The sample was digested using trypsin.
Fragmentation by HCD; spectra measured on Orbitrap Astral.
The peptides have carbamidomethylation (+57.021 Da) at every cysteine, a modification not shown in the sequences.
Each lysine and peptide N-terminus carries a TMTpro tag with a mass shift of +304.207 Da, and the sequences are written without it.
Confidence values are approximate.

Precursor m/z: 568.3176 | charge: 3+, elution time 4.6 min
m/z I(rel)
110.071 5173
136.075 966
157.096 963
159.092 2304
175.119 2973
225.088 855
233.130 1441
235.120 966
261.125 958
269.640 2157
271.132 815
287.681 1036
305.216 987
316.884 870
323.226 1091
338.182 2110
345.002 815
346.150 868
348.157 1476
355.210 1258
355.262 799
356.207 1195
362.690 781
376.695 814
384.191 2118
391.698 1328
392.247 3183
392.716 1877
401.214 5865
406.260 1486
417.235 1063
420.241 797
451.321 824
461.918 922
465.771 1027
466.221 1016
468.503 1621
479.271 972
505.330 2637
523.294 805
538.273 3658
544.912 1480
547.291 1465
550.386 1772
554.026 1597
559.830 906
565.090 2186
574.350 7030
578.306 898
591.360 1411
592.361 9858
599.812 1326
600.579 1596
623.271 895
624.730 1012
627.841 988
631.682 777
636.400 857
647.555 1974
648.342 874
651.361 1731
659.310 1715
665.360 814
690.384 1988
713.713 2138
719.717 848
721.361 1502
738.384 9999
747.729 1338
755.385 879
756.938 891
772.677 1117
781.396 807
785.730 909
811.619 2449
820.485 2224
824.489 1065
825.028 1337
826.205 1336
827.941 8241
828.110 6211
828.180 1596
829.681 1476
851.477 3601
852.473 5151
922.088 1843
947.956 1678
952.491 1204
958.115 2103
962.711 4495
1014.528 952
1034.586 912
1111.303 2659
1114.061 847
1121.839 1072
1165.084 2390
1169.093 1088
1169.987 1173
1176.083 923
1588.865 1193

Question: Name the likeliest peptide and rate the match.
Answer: TVSPYISIHPER
Match confidence: 0.99

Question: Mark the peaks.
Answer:
110.071 → imm H
136.075 → imm Y
175.119 → y1
261.125 → y4-17^2
269.640 → y4^2
305.216 → tag ion
338.182 → int SIH
348.157 → int SPY
384.191 → y3-17
401.214 → y3
406.260 → b1
417.235 → y7-18^2
505.330 → b2
538.273 → y4
547.291 → y9-18^2
574.350 → b3-18
592.361 → b3
599.812 → y10^2
651.361 → y5
721.361 → y6-17
738.384 → y6
851.477 → y7
852.473 → b5
1014.528 → y8
1034.586 → b7-18

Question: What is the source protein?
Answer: Integrin beta-8 (ITGB8, P26012), residues 195 to 206.

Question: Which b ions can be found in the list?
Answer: b1, b2, b3 and b5.

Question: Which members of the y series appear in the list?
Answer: y1, y3, y4, y5, y6, y7, y8 and y10.

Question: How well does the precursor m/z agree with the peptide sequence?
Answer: The deviation from the calculated m/z of 568.3198 is -3.8 ppm.